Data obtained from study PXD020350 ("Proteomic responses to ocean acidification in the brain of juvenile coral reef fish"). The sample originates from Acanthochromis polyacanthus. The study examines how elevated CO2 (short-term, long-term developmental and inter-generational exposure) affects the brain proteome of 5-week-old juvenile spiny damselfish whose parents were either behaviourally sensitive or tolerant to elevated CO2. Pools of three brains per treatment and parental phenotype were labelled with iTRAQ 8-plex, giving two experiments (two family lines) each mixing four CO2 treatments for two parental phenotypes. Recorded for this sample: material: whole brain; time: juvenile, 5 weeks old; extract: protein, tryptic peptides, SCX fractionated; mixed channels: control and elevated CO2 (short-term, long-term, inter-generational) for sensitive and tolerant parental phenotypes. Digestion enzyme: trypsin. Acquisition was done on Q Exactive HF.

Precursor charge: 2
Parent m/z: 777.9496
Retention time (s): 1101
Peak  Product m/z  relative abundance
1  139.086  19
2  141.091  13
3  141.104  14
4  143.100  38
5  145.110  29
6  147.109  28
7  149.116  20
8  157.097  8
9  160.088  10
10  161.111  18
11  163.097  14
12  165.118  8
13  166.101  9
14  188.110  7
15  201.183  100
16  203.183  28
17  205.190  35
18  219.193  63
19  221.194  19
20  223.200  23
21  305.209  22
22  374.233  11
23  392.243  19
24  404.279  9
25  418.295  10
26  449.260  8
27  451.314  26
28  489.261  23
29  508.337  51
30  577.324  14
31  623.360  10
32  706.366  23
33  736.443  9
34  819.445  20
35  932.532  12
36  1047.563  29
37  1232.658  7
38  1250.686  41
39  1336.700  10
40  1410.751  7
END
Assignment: (+304.21)-SGQELLDGK(+304.21)
Confidence: secure, 99%
Lower-ranked matches: none found
Share of listed intensity explained: 28% | Bond coverage: 8 of 8 | Organism: Acanthochromis polyacanthus | Stretches of unproven order: none
Peaks accounted for:
mz,ion
508.337,y2
1047.563,b7
451.314,y1
706.366,b4
305.209,cleaved tag
819.445,b5
392.243,b1
577.324,b3
932.532,b6
623.360,y3
736.443,y4
449.260,b2